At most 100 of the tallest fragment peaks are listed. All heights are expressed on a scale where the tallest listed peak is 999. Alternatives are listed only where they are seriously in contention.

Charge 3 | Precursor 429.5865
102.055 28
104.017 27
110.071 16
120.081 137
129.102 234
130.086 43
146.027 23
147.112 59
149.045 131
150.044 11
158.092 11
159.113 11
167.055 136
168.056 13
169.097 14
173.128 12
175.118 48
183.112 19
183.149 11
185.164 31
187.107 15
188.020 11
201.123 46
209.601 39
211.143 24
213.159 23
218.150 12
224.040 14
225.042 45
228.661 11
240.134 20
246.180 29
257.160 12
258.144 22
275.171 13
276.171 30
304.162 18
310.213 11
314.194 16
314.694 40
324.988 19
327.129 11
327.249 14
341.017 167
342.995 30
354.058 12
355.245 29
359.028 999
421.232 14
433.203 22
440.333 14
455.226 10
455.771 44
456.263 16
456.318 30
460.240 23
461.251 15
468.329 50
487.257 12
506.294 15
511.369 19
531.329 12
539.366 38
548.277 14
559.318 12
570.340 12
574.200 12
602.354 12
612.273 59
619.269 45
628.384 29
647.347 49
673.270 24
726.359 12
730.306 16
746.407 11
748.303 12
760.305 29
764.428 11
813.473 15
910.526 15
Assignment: FKTPNDKPLVK
Match probability: 90%
Mods: none
Chemical formula: C60H99N15O16
Calculated monoisotopic mass: 1285.7394 Da
Error: -1.4 ppm
Residues the ladder does not order: N5-K7, P8-L9
Identified fragments: 147.112 (y1), 246.180 (y2), 456.318 (y4), 228.661 (y4(2+)), 813.473 (y7), 910.526 (y8), 455.771 (y8(2+)), 506.294 (y9(2+)), 570.340 (y10(2+)), 276.171 (b2), 129.102 (y1-H2O), 130.086 (y1-NH3), 456.263 (b4-H2O), 120.081 (imm. F)

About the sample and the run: Digested with trypsin. What were the spectra measured on? Q Exactive HF.